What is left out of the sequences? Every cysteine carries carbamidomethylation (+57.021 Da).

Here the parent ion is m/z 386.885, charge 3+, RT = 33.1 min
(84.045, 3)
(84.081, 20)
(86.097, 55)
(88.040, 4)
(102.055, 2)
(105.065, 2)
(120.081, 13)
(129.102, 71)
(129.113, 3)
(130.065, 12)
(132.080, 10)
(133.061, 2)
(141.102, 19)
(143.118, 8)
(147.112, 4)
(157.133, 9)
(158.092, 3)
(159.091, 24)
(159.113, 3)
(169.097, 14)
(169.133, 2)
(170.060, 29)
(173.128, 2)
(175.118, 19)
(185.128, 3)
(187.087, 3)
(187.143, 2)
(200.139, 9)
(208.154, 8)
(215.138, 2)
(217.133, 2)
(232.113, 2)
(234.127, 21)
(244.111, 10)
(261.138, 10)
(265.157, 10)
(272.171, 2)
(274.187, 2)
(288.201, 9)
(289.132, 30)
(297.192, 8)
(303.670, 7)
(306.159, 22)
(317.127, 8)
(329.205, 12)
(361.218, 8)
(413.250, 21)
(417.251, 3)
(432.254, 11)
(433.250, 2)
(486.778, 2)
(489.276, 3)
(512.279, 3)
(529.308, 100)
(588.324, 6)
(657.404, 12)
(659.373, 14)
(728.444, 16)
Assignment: WFPAKPASVR
Confidence: 99%
Modifications: none
Formula: C56H83N15O12
Calculated monoisotopic mass: 1157.6346 Da
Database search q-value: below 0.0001
Order taken from the database: none
Matched peaks:
(84.045, 3) [?]
(84.081, 20) [K-NH3 immonium]
(86.097, 55) [?]
(88.040, 4) [?]
(102.055, 2) [?]
(105.065, 2) [?]
(120.081, 13) [F immonium]
(129.102, 71) [?]
(129.113, 3) [R immonium]
(130.065, 12) [?]
(132.080, 10) [?]
(133.061, 2) [?]
(141.102, 19) [?]
(143.118, 8) [?]
(147.112, 4) [?]
(157.133, 9) [?]
(158.092, 3) [y1-NH3]
(159.091, 24) [W immonium]
(159.113, 3) [?]
(169.097, 14) [?]
(169.133, 2) [?]
(170.060, 29) [?]
(173.128, 2) [?]
(175.118, 19) [y1]
(185.128, 3) [?]
(187.087, 3) [?]
(187.143, 2) [?]
(200.139, 9) [?]
(208.154, 8) [?]
(215.138, 2) [?]
(217.133, 2) [?]
(232.113, 2) [?]
(234.127, 21) [?]
(244.111, 10) [?]
(261.138, 10) [?]
(265.157, 10) [y5^2+]
(272.171, 2) [?]
(274.187, 2) [y2]
(288.201, 9) [?]
(289.132, 30) [?]
(297.192, 8) [internal PAK]
(303.670, 7) [?]
(306.159, 22) [a2]
(317.127, 8) [?]
(329.205, 12) [y6^2+]
(361.218, 8) [y3]
(413.250, 21) [y8^2+]
(417.251, 3) [?]
(432.254, 11) [y4]
(433.250, 2) [?]
(486.778, 2) [y9^2+]
(489.276, 3) [?]
(512.279, 3) [y5-NH3]
(529.308, 100) [y5]
(588.324, 6) [?]
(657.404, 12) [y6]
(659.373, 14) [?]
(728.444, 16) [y7]

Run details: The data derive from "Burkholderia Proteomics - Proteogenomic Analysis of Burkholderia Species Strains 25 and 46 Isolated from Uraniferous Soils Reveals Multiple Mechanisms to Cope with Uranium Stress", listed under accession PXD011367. Taxon: Burkholderia sp. H5.7(2011). Recorded for this sample: strain: SRS-46; genome: SAMN08567954; material: cells; treatment: uranyl nitrate; dose: 1000 µM uranium; time: 1 day; medium: 4 M medium with 0.04% yeast extract. The sample was digested using trypsin. Which instrument? Q Exactive.